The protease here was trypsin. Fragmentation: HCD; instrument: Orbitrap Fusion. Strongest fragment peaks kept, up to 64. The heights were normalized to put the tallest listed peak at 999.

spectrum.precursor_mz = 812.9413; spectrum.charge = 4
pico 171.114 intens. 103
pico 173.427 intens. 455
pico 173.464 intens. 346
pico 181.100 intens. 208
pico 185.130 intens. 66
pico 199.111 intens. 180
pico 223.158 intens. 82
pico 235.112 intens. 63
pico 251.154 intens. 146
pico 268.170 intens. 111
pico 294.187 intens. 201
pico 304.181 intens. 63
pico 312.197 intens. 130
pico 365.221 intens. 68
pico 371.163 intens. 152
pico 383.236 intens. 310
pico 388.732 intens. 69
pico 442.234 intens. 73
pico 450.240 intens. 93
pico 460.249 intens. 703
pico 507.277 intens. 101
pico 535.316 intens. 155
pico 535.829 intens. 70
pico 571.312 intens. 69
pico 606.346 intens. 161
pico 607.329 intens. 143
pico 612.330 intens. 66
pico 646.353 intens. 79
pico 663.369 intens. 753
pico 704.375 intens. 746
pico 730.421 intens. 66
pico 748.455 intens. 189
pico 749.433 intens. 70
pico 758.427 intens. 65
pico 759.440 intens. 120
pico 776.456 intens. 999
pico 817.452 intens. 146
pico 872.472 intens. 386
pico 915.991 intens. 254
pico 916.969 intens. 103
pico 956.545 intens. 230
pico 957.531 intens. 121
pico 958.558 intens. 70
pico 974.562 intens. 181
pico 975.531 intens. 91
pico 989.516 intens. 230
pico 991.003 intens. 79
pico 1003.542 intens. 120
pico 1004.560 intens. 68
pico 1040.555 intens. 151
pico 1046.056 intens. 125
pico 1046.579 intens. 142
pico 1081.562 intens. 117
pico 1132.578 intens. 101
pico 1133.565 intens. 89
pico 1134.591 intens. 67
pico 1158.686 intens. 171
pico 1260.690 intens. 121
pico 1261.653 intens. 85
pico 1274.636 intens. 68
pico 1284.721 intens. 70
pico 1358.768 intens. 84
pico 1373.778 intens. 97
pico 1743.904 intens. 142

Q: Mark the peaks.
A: 460.249 [y4+]; 607.329 [y5+]; 704.375 [y6+]; 817.452 [y7+]; 1003.542 [y8+]; 1132.578 [y9+]; 1260.690 [y10+]; 1373.778 [y11+]; 1743.904 [y15+]; 872.472 [y15++]; 915.991 [y16++]; 989.516 [y17++]; 1046.056 [y18++]; 1081.562 [y19++]; 251.154 [b2+]; 507.277 [b5+]; 606.346 [b6+]; 663.369 [b7+]; 776.456 [b8+]; 388.732 [b8++]; 974.562 [b10+]; 1158.686 [b12+]; 749.433 [b22+++]; 442.234 [y4-H2O+]; 1284.721 [y23-H2O++]; 304.181 [b3-H2O+]; 646.353 [b7-NH3+]; 759.440 [b8-NH3+]; 956.545 [b10-H2O+]; 957.531 [b10-NH3+]; 535.316 [b11-H2O++]; 223.158 [a2+]; 748.455 [a8+]; 171.114 [internal GI]; 181.100 [internal PT-H2O]; 185.130 [internal LA]; 199.111 [internal PT]; 235.112 [internal FS]; 268.170 [internal GIP]; 294.187 [internal IPT-H2O]; 312.197 [internal IPT]; 371.163 [internal PSAD]; 383.236 [internal PTLA]

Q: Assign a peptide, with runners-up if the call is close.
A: HLAQGVGIPTLAIFSPSADLKEWLPFPSEK
How sure: very strong, 99%